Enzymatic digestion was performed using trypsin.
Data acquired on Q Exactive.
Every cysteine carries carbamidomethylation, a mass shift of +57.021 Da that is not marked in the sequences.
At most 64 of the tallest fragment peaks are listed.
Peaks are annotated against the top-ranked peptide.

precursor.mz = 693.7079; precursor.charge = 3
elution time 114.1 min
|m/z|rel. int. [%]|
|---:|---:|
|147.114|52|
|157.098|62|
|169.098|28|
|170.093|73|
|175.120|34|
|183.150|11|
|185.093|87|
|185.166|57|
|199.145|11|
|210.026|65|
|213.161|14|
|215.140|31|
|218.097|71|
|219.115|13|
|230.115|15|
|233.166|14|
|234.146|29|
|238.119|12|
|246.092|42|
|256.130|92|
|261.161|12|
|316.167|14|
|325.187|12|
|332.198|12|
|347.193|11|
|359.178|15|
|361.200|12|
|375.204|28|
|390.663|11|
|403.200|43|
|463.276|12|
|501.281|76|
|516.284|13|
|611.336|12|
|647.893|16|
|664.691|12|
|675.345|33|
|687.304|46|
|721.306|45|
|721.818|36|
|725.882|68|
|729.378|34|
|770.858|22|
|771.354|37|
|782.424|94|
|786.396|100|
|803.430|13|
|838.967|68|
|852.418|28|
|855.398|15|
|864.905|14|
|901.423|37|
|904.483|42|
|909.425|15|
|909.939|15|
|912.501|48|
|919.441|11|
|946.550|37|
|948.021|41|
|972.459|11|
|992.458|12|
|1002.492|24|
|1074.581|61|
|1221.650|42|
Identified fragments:
147.114	y1
157.098	a2
169.098	internal PA
185.093	b2
215.140	internal LT
219.115	internal AF
230.115	internal TQ
233.166	internal FI-CO
238.119	b3-H2O
256.130	b3
261.161	internal FI
316.167	internal PAF
332.198	internal AFI
347.193	y3
375.204	a4
403.200	b4
516.284	b5
725.882	y13++
782.424	y14++
786.396	y7-NH3
803.430	y7
838.967	y15++
904.483	y8
912.501	y16++
948.021	y17++
1074.581	y10
1221.650	y11
Peptide candidates:
- SPAFILTQFGLTKDNVAEK (very strong, 99%)
Molecular formula: C95H151N23O29; Calculated monoisotopic mass: 2078.1048 Da; Error: -1.4 ppm; Matched intensity: 51%; Bond coverage: 11 of 18; Measured neutral mass: 2078.102 Da; Residues the ladder does not order: S1-P2, T7-Q8, G10-L11, K13-V16, A17-E18